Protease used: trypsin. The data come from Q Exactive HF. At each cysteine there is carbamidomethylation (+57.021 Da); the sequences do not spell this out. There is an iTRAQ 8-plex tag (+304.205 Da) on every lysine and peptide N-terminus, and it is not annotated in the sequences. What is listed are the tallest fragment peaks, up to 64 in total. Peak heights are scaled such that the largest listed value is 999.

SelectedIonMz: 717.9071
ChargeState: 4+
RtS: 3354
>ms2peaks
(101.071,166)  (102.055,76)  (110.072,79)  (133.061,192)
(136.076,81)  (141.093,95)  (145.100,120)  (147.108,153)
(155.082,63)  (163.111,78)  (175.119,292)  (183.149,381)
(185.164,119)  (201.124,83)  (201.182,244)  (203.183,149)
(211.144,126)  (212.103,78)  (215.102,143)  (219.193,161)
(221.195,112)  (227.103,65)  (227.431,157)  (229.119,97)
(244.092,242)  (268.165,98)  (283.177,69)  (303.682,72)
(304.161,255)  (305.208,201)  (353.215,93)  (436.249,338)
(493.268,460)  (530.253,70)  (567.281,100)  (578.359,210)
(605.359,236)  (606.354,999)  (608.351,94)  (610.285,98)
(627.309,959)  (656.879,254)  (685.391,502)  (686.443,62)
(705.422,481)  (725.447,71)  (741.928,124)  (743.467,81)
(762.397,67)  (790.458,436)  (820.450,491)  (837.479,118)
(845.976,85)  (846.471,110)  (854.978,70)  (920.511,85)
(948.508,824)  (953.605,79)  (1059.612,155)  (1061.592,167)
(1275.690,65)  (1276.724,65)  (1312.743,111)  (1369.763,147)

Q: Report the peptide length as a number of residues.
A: A total of 21 residues.

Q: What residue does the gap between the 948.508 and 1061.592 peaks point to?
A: Observed difference: 113.084. Matching residue: leucine or isoleucine (L/I). Residue mass: 113.084.

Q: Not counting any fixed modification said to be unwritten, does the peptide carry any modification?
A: None to report.

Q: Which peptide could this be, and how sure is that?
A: MGLVDQLVEPLGPGVKPPEER
ID confidence: 99%
Lower-ranked matches: none close

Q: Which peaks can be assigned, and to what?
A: 101.071 [imm. Q] | 102.055 [imm. E] | 155.082 [int GP] | 175.119 [y1] | 183.149 [int PL-CO] | 201.124 [int VE-CO] | 211.144 [int PL] | 212.103 [int GPG] | 215.102 [int VD] | 227.103 [int EP] | 229.119 [int VE] | 244.092 [int DQ] | 268.165 [int PLG] | 304.161 [y2] | 436.249 [b1] | 493.268 [b2] | 530.253 [y4] | 578.359 [a3] | 606.354 [b3] | 608.351 [y8²⁺] | 610.285 [y5-NH3] | 627.309 [y5] | 656.879 [y9²⁺] | 685.391 [y10²⁺] | 686.443 [int PGVK] | 705.422 [b4] | 741.928 [y11²⁺] | 790.458 [y12²⁺] | 820.450 [b5] | 845.976 [y13-H2O²⁺] | 846.471 [y13-NH3²⁺] | 854.978 [y13²⁺] | 920.511 [a6] | 948.508 [b6] | 1059.612 [y6] | 1061.592 [b7] | 1312.743 [y9] | 1369.763 [y10]

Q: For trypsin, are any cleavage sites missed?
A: The peptide contains none.

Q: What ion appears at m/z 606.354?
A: The ion b3 gives the peak at m/z 606.354; it corresponds to the first 3 residues (MGL), charge 1+.

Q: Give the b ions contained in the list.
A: b1, b2, b3, b4, b5, b6 and b7.

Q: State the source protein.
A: Trifunctional enzyme subunit alpha, mitochondrial (A0A8C2S4R9), residues 232 to 252; the same sequence is also encoded elsewhere (other genes: 3).